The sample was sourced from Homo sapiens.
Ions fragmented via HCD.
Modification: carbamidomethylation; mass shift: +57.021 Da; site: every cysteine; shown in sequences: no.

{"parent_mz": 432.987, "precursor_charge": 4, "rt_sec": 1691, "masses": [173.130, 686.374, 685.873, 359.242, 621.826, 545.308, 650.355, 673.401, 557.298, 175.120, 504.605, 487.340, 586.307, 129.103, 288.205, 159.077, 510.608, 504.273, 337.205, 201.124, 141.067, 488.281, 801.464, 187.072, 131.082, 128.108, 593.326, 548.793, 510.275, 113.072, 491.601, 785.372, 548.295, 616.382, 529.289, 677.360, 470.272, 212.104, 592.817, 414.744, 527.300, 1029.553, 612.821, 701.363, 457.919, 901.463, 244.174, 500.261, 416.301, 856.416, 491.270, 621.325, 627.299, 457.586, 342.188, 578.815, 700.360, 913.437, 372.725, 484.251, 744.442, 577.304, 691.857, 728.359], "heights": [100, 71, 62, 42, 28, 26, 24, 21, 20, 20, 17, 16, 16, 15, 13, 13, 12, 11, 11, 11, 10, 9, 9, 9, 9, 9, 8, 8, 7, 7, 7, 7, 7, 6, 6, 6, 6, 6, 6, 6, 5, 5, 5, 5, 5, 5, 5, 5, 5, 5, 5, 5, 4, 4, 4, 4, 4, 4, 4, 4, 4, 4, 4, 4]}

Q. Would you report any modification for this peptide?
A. No.

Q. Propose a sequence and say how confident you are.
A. KSIGTANRPMGAGEALR [almost certain, 99%]

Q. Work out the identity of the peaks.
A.
- 175.120: y1
- 288.205: y2
- 342.188: ANR internal
- 359.242: y3
- 414.744: b8(2+)
- 470.272: y4-H2O
- 488.281: y4
- 527.300: y5-H2O
- 529.289: y10(2+)
- 545.308: y5
- 548.295: b11-H2O(2+)
- 548.793: b11-H2O(2+) iso1
- 557.298: b11(2+)
- 577.304: y11-H2O(2+)
- 586.307: y11(2+)
- 592.817: b12(2+)
- 612.821: b13-NH3(2+)
- 621.325: b13(2+)
- 621.826: y12(2+)
- 691.857: y14-H2O(2+)
- 901.463: y9

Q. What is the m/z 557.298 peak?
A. m/z 557.298: b11(2+), the first 11 residues (KSIGTANRPMG), charge 2+.

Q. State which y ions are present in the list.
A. y1, y2, y3, y4, y5, y9, y10, y11 and y12.